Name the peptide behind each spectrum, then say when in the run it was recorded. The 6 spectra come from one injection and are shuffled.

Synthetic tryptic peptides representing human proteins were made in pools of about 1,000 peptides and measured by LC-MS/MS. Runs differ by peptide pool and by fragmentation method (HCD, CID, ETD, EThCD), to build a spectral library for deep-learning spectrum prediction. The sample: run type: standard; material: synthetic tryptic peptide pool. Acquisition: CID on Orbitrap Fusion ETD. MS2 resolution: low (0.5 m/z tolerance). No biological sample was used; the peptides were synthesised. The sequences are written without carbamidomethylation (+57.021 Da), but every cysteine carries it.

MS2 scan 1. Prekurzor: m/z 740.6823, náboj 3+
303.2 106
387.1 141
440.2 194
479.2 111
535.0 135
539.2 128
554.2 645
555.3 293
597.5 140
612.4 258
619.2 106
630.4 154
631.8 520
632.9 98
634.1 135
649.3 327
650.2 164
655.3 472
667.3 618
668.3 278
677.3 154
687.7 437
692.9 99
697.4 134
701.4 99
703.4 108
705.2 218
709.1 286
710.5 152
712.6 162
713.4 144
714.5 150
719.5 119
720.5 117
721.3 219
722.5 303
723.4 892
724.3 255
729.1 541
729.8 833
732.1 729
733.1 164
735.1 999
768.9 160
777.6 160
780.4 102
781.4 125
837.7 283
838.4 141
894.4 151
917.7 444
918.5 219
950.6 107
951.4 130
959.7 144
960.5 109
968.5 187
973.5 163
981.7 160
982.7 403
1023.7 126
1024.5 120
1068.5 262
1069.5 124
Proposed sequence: CPECGKSFSVSSNLINHQR 99%
Annotated peaks: y2 (303.2), b3 (387.1), y3 (440.2), y9++ (535.0), y4 (554.2), y4 iso1 (555.3), y5-H2O (649.3), y5-H2O iso1 (650.2), y5 (667.3), y5 iso1 (668.3), y18+++ (687.7), y12++ (701.4), b13++ (721.3), b6 (732.1), b6 iso1 (733.1), b14++ (777.6), y6 (780.4), y15++ (837.7), y7 (894.4), y16++ (917.7), b17++ (959.7), b18++ (1023.7), y9 (1068.5), y9 iso1 (1069.5)
Eluted at 26.0 min

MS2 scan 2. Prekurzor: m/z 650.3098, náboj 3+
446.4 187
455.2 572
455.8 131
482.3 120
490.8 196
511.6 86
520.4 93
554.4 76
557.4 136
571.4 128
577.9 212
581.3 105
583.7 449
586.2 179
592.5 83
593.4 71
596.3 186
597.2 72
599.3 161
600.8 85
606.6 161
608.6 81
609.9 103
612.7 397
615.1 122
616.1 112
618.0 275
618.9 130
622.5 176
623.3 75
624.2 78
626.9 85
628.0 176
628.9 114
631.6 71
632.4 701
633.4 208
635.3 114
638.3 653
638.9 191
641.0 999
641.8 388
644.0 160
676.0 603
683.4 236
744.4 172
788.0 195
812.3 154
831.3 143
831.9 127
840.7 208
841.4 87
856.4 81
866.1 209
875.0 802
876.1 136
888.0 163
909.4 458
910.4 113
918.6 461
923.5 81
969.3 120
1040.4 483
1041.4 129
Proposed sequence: LSSSSHPGSEAPESNGLHR 99%
Annotated peaks: y8++ (455.2), y4 (482.3), y9++ (490.8), y17+++ (583.7), y5 (596.3), y5 iso1 (597.2), b6 (599.3), y18+++ (612.7), y13++ (676.0), y6 (683.4), y14++ (744.4), y15++ (788.0), y7 (812.3), y16++ (831.3), y17++ (875.0), b18++ (888.0), y8 (909.4), y8 iso1 (910.4), y18++ (918.6), b10 (969.3), b11 (1040.4), b11 iso1 (1041.4)
Eluted at 14.4 min

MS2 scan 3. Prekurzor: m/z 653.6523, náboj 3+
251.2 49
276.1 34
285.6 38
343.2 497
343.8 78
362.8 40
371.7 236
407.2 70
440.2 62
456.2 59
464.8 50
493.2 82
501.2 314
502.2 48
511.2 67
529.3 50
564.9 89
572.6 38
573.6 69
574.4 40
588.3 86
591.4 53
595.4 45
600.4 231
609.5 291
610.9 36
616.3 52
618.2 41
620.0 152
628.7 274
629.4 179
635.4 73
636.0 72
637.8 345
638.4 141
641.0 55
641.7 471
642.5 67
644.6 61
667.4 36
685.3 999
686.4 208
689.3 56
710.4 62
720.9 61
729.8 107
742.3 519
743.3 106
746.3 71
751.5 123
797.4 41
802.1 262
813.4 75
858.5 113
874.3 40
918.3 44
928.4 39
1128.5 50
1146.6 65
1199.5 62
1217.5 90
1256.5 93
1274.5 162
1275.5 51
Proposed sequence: ENITAKASSEDAGPSPQTR 99%
Annotated peaks: y4++ (251.2), y2 (276.1), y6++ (343.2), y7++ (371.7), y8++ (407.2), b4-H2O (440.2), y9++ (464.8), y4 (501.2), y4 iso1 (502.2), b5-H2O (511.2), b11-H2O++ (564.9), y5 (588.3), b12-H2O++ (600.4), b12++ (609.5), y12++ (616.3), b13-H2O++ (628.7), b13++ (637.8), y6-H2O (667.4), y6 (685.3), b7-H2O (710.4), b15++ (729.8), y7 (742.3), y7 iso1 (743.3), y15++ (751.5), b8-H2O (797.4), y16++ (802.1), y8 (813.4), y17++ (858.5), y9 (928.4), b11-H2O (1128.5), b11 (1146.6), b12-H2O (1199.5), b12 (1217.5), b13-H2O (1256.5), b13 (1274.5), b13 iso1 (1275.5)
Eluted at 17.3 min

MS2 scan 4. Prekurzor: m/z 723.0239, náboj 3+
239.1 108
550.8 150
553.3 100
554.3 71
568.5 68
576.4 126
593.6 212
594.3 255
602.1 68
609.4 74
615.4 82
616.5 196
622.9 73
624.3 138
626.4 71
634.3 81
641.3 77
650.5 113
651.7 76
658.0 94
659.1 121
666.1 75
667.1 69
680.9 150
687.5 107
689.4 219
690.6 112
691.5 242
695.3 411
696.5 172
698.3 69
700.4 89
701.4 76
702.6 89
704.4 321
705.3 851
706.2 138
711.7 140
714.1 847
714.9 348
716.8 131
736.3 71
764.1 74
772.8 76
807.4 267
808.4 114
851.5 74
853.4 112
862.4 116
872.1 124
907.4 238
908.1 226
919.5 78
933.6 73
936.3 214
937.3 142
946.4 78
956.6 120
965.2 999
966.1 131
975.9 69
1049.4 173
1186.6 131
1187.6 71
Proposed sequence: THDAESVLKHLEACSSVQR 99%
Annotated peaks: b2 (239.1), b10-H2O++ (550.8), y5 (576.4), y10++ (593.6), b11++ (616.5), b6 (641.3), y11++ (658.0), b12++ (680.9), y18+++ (689.4), y12-H2O++ (705.3), y12++ (714.1), b13++ (716.8), y6 (736.3), y13++ (764.1), y7 or y14++ (807.4), b8 (853.4), y15++ (872.1), y16++ (907.4), y8-NH3 (919.5), y8 (936.3), y8 iso1 (937.3), y17++ (965.2), y9 (1049.4), y10 (1186.6), y10 iso1 (1187.6)
Eluted at 31.6 min

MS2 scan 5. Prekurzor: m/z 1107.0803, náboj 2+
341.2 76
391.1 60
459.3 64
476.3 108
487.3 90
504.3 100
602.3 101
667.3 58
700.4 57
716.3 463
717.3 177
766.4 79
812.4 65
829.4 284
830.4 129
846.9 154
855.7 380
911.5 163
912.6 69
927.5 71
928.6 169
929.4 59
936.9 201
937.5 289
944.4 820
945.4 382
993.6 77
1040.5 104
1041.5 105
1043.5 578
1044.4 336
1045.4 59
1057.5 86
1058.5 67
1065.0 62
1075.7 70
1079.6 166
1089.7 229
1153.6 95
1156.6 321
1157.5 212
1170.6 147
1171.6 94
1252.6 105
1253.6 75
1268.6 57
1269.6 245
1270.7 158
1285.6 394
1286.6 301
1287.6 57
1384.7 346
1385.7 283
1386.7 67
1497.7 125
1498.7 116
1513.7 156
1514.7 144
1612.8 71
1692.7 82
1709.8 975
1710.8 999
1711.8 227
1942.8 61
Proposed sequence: LNLYPVEVEIVDINDNTPR 99%
Annotated peaks: b3 (341.2), a4 (476.3), y4 (487.3), b4 (504.3), y5 (602.3), b6 (700.4), y6 (716.3), y6 iso1 (717.3), b7-NH3 (812.4), y7 or b7 (829.4), y15++ (855.7), b8-NH3 (911.5), b8-NH3 iso1 (912.6), y8-NH3 (927.5), b8 (928.6), b8 iso1 (929.4), y16++ (936.9), y8 (944.4), y8 iso1 (945.4), y17++ (993.6), b9-NH3 (1040.5), y18-H2O++ (1041.5), y9 (1043.5), y9 iso1 (1044.4), b9 (1057.5), b9 iso1 (1058.5), b10-NH3 (1153.6), y10 (1156.6), y10 iso1 (1157.5), b10 (1170.6), b10 iso1 (1171.6), b11-NH3 (1252.6), b11-NH3 iso1 (1253.6), y11-NH3 (1268.6), b11 (1269.6), b11 iso1 (1270.7), y11 (1285.6), y11 iso1 (1286.6), y12 (1384.7), y12 iso1 (1385.7), b13 (1497.7), b13 iso1 (1498.7), y13 (1513.7), y13 iso1 (1514.7), y14 (1612.8), y15-NH3 (1692.7), y15 (1709.8), y15 iso1 (1710.8)
Eluted at 52.3 min

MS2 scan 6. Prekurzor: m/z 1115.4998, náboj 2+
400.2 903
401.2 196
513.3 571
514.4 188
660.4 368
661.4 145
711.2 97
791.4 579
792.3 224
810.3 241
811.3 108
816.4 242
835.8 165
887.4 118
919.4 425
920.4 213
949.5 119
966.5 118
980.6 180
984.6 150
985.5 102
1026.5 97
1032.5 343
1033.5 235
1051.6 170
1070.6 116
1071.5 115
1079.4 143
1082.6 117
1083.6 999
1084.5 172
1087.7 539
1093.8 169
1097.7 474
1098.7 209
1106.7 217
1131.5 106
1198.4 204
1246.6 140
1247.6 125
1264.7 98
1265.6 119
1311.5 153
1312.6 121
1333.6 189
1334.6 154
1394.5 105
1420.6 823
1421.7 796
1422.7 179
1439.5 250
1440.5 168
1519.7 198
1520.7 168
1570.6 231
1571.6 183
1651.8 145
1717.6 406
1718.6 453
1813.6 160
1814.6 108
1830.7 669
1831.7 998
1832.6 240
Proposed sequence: CCMQMVSSDVLQMFLPQR 99%
Annotated peaks: y3 (400.2), y3 iso1 (401.2), y4 (513.3), y4 iso1 (514.4), y5 (660.4), y5 iso1 (661.4), b5 (711.2), y6 (791.4), y6 iso1 (792.3), b6 (810.3), b6 iso1 (811.3), y7 (919.4), y7 iso1 (920.4), y17-H2O++ (1026.5), y8 (1032.5), y8 iso1 (1033.5), p-H2O++ (1106.7), y9 (1131.5), b10 (1198.4), y10 (1246.6), y10 iso1 (1247.6), b11 (1311.5), b11 iso1 (1312.6), y11 (1333.6), y11 iso1 (1334.6), y12 (1420.6), y12 iso1 (1421.7), b12 (1439.5), b12 iso1 (1440.5), y13 (1519.7), y13 iso1 (1520.7), b13 (1570.6), b13 iso1 (1571.6), b14 (1717.6), b14 iso1 (1718.6), b15-NH3 (1813.6), b15-NH3 iso1 (1814.6), b15 (1830.7)
Eluted at 57.8 min